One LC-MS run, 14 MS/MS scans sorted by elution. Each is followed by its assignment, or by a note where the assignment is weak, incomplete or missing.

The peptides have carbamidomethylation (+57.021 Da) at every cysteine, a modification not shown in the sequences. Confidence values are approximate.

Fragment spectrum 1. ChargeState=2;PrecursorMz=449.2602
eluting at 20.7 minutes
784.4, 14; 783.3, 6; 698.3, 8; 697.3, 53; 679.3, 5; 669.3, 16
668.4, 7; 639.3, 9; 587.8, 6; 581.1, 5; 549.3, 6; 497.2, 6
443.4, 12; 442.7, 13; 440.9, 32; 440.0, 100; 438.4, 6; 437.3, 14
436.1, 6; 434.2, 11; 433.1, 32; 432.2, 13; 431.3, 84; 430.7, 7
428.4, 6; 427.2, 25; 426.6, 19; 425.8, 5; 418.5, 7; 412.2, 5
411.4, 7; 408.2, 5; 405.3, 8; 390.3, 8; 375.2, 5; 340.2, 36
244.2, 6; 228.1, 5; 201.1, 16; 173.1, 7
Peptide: LSSLDNLK(+8.01)
Est. probability: 50%
Close rivals: none in contention
Annotated peaks:
parent-H2O 2+ 440.0
y6 697.3
b2 201.1
y7 784.4
y6 isotope 698.3
a2 173.1
y4 497.2
y6-H2O 679.3

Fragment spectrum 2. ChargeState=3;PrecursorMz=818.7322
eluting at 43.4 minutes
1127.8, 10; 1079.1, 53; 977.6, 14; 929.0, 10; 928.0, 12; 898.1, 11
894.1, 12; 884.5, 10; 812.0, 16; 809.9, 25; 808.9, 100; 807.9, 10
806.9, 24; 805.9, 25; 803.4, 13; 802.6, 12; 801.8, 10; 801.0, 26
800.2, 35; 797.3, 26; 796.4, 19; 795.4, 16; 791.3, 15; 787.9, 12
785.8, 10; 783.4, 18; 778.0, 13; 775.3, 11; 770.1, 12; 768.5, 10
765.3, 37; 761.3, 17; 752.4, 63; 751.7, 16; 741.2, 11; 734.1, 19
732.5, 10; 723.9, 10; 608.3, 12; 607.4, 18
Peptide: unassigned

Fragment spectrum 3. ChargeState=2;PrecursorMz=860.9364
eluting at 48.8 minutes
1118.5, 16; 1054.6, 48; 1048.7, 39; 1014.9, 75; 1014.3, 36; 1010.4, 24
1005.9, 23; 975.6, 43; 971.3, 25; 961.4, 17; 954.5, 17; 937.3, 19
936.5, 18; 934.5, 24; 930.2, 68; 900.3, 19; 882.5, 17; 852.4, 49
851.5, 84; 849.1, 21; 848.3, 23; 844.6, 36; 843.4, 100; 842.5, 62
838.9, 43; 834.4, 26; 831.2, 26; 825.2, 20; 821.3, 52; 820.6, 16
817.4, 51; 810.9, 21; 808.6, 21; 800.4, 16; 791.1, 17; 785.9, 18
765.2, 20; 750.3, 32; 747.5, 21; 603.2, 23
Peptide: LITNSEEIAFYNGNK(+8.01)
Est. probability: 70%
Close rivals: none in contention
Annotated peaks:
y7 821.3
y6 750.3
y8 934.5
y5 603.2
b8 900.3
b8-H2O 882.5
b9-NH3 954.5
b10 1118.5

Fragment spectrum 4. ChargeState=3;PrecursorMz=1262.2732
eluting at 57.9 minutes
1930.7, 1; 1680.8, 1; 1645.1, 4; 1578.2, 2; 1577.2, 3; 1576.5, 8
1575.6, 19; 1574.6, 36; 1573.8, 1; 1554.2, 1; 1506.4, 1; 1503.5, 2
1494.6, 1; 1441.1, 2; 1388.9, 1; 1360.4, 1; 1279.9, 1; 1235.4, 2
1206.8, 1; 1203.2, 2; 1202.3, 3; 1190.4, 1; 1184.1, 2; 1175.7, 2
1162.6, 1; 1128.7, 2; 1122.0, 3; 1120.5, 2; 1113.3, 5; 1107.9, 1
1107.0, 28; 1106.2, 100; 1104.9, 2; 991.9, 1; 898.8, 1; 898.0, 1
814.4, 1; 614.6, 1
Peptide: AQPGAAPGIYQQSAEASSSQGTAANSQSYTIM(+15.99)SPAVLK with an M+1 precursor
Est. probability: 25%
Close rivals: AQPGAAPGIYQQ(+0.98)SAEASSSQGTAANSQSYTIM(+15.99)SPAVLK (confidence 10%); AQPGAAPGIYQ(+0.98)QSAEASSSQGTAANSQSYTIM(+15.99)SPAVLK (confidence 10%); AQPGAAPGIYQQSAEASSSQ(+0.98)GTAANSQSYTIM(+15.99)SPAVLK (confidence 5%)
Annotated peaks (first sequence):
b24-H2O 2+ 1106.2
y32 2+ 1645.1
b31-H2O 2+ 1503.5

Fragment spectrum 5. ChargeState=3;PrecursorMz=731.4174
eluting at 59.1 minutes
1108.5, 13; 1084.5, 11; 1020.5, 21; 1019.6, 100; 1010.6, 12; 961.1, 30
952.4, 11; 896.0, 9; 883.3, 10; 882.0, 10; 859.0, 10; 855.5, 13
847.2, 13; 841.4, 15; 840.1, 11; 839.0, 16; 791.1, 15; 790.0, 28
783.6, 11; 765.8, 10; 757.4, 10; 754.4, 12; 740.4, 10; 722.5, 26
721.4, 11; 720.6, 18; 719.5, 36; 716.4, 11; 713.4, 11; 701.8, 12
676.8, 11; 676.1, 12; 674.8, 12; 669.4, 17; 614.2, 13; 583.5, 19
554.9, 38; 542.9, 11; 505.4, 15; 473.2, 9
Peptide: LSGTVGVAAVTAGPGLTNTVTAVK(+8.01)
Est. probability: 90%
Close rivals: none in contention
Chemical formula: C89[13C]6H166N24[15N]2O32 | Precursor error: +0.0 ppm
Annotated peaks:
b23 2+ 1019.6
y11 2+ 554.9
b22-H2O 2+ 961.1
y17 2+ 790.0
y12 2+ 583.5
y14 2+ 669.4
b12-H2O 2+ 505.4
y8 841.4
b10 855.5
y11 1108.5
b7 614.2
y16 2+ 754.4
b23-H2O 2+ 1010.6
b13 2+ 542.9
b13 1084.5
y7 740.4

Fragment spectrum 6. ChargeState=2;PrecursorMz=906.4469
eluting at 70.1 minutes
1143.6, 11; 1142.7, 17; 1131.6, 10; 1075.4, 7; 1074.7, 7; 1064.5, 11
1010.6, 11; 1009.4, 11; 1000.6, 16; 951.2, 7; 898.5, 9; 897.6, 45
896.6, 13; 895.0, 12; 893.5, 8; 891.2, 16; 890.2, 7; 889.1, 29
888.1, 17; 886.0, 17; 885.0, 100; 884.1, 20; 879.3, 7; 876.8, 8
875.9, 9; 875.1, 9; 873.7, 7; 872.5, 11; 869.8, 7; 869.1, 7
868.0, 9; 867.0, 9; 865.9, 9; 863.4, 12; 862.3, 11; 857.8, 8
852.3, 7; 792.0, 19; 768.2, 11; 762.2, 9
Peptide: (+43.01)-WMEANQHSLNILGQK
Est. probability: 40%
Close rivals: none in contention
Annotated peaks:
parent-H2O 2+ 897.6
y14 2+ 792.0
y8 872.5
b8-H2O or y9 1009.4
y8 isotope 873.7

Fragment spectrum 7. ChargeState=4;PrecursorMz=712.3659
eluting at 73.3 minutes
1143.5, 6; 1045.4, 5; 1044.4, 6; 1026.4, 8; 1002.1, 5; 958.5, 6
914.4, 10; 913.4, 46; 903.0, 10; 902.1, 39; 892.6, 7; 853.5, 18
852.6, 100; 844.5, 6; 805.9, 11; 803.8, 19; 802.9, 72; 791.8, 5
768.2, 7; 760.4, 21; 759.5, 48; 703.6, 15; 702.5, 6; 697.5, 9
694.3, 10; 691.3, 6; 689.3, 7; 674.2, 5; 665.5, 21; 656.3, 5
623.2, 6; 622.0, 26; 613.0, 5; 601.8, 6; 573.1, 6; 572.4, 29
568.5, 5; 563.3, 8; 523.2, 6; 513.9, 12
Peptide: TATSLAEGLSLVVSPDSIHSVAPENEGR(+10.01)
Est. probability: 90%
Close rivals: none in contention
Chemical formula: C114[13C]6H198N30[15N]4O45 | Precursor error: +0.4 ppm
Annotated peaks:
y16 2+ 852.6
y15 2+ 802.9
y14 2+ 759.5
b10-H2O 913.4
y17 2+ 902.1
b12 2+ 572.4
b13 2+ 622.0
b14 2+ 665.5
b17-H2O 2+ 805.9
y6-NH3 694.3
b10-H2O isotope 914.4
b11-H2O 1026.4
y17 3+ 601.8
y18 2+ 958.5
b11 1044.4
b9 844.5
y19 2+ 1002.1
b7 674.2

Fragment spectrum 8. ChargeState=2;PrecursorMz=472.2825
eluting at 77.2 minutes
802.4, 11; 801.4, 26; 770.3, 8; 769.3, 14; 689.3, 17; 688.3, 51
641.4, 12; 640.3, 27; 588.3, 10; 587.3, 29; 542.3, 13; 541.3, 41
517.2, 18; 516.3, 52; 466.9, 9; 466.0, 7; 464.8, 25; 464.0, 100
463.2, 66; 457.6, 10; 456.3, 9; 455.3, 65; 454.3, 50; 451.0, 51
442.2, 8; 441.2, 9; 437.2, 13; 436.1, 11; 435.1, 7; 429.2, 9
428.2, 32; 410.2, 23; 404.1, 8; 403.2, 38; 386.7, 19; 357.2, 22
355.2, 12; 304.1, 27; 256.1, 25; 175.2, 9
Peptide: (+43.01)-VITALVER
Est. probability: 90%
Close rivals: none in contention
Chemical formula: C41H74N12O13 | Precursor error: +0.7 ppm
Annotated peaks:
parent-H2O 2+ 463.2
y4 516.3
y6 688.3
b5 541.3
y3 403.2
b4 428.2
y5 587.3
y2 304.1
b6 640.3
y7 801.4
b2 256.1
b4-H2O 410.2
b3 357.2
y4 isotope 517.2
y6 isotope 689.3
b7 769.3
b5 isotope 542.3
b6 isotope 641.4
y7 isotope 802.4
y5 isotope 588.3
y1 175.2
b4 isotope 429.2
b7 isotope 770.3
y3 isotope 404.1

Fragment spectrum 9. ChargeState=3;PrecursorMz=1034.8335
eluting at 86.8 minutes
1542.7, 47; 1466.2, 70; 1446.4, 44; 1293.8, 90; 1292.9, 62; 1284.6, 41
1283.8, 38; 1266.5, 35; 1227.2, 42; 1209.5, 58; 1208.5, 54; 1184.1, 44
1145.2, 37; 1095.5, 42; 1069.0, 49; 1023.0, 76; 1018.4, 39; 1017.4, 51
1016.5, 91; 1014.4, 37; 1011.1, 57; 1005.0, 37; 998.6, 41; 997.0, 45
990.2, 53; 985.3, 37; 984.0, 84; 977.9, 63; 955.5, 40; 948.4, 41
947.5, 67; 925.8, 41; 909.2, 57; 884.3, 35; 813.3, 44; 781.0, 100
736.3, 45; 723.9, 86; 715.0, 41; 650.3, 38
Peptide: AYHMMNKFLGSFIDHVHKEMDYFIK with an M+1 precursor
Est. probability: 50%
Close rivals: PGSKTYVVTGNMGSNDKVGDFVATDLDTGR with an M+1 precursor (confidence 5%)
More than one peptide fits the precursor and some of the fragments.
Annotated peaks (first sequence):
b20 2+ 1209.5
y24 3+ 1011.1
b21 2+ 1266.5

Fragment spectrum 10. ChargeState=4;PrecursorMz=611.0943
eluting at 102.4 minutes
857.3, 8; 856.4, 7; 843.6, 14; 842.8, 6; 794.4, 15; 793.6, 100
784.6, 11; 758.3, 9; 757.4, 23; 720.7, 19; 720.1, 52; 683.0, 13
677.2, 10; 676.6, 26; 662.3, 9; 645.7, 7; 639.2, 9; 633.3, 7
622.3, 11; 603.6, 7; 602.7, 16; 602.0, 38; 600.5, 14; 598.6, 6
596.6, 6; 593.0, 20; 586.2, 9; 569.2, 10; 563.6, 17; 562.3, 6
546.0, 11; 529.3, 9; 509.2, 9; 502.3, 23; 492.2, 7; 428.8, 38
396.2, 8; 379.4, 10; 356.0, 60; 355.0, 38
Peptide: QYAPLLAVFSSQGQSELILLQK(+8.01)
Est. probability: 90%
Close rivals: none in contention
Chemical formula: C106[13C]6H181N25[15N]2O33 | Precursor error: +1.0 ppm
Annotated peaks:
y14 2+ 793.6
y13 2+ 720.1
b8 2+ 428.8
y12 2+ 676.6
b7 757.4
y5 622.3
b7 isotope 758.3
y4 509.2
y3 396.2
y11 2+ 633.3
y4-NH3 492.2
b8 856.4
y15 2+ 842.8

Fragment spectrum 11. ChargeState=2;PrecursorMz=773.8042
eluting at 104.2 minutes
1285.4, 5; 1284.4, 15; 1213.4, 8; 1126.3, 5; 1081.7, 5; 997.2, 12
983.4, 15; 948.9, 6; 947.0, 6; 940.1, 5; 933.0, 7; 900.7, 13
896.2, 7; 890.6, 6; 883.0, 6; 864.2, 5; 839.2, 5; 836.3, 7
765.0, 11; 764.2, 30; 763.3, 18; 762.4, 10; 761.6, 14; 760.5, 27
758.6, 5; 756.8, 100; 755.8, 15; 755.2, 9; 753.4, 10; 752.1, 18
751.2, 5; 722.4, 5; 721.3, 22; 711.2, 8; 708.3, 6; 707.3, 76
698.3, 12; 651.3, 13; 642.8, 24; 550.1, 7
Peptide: (+43.01)-MVFETGQFDDAED
Est. probability: 85%
Close rivals: none in contention
Chemical formula: C65H91N15O27S | Precursor error: +0.6 ppm
Annotated peaks:
b8 983.4
b11 1284.4
b5 651.3
y9 997.2
b10 1213.4
y6 711.2
y8 896.2
b4 550.1
b7 836.3
b6 708.3
b11 isotope 1285.4
y10 1126.3
y7 839.2

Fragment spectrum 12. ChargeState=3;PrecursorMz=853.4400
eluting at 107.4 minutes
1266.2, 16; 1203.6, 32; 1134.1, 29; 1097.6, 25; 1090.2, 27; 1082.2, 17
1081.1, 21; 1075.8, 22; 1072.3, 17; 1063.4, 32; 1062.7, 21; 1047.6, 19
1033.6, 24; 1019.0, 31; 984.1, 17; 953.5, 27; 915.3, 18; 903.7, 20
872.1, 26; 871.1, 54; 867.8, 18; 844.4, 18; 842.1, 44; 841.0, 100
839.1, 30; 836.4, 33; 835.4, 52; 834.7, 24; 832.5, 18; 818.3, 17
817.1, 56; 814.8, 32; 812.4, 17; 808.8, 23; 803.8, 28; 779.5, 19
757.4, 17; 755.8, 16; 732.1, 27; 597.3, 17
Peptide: unidentified

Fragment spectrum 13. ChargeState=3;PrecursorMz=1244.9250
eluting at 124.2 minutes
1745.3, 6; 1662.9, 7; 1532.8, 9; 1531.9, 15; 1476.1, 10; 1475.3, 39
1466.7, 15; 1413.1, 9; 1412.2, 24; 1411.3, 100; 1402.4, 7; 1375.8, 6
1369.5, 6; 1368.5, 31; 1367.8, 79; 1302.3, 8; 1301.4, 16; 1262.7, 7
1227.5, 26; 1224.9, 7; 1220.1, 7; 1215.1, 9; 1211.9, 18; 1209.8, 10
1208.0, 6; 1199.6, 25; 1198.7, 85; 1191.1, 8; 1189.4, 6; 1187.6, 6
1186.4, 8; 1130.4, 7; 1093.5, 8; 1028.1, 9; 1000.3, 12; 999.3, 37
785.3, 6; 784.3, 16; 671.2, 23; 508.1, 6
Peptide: (+43.01)-GYEDYLQSPLQPLMDNLESQTYEVFEKDPIK
Est. probability: 40%
Close rivals: none in contention
Annotated peaks:
y24 2+ 1411.3
y20 2+ 1198.7
y23 2+ 1367.8
y25 2+ 1475.3
b8 999.3
b5 671.2
y30 3+ 1211.9
b6 784.3
y26 2+ 1531.9
b8 isotope 1000.3
y17 2+ 1028.1
y18 2+ 1093.5
y21 2+ 1262.7
b4 508.1
b6 isotope 785.3

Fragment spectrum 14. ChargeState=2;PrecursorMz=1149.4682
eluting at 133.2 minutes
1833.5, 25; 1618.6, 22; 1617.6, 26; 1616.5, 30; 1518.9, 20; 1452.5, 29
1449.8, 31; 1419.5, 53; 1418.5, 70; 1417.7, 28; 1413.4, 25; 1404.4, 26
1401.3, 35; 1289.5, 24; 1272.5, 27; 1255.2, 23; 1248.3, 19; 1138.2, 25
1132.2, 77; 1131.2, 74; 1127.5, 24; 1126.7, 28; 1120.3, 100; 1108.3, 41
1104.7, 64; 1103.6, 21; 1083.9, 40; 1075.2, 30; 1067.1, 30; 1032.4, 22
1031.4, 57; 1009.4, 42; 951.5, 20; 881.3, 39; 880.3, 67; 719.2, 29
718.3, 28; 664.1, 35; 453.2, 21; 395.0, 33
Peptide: (+43.01)-FVEWLQNAEEESESEGEEN
Est. probability: 35%
Close rivals: none in contention
Annotated peaks:
b11 1418.5
y8 880.3
b8 1031.4
b11 isotope 1419.5
y9 1009.4
y8 isotope 881.3
y6 664.1
y13 1452.5
b5 718.3
b10-NH3 1272.5
b15-NH3 1833.5
y10 1138.2
b10 1289.5
b8 isotope 1032.4

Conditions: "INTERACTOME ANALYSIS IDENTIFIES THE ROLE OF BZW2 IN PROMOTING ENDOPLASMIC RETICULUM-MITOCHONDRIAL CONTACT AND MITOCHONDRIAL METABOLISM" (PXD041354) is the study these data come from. Source species: Homo sapiens. Recorded for this sample: strain: HEK293; material: cells; genotype: stable BZW2 expression; extract: anti-FLAG immunoprecipitation. Digestion of the proteins employed trypsin. Instrument: Orbitrap Fusion; fragmentation: CID. Expect fragment mass errors of up to 0.5 m/z.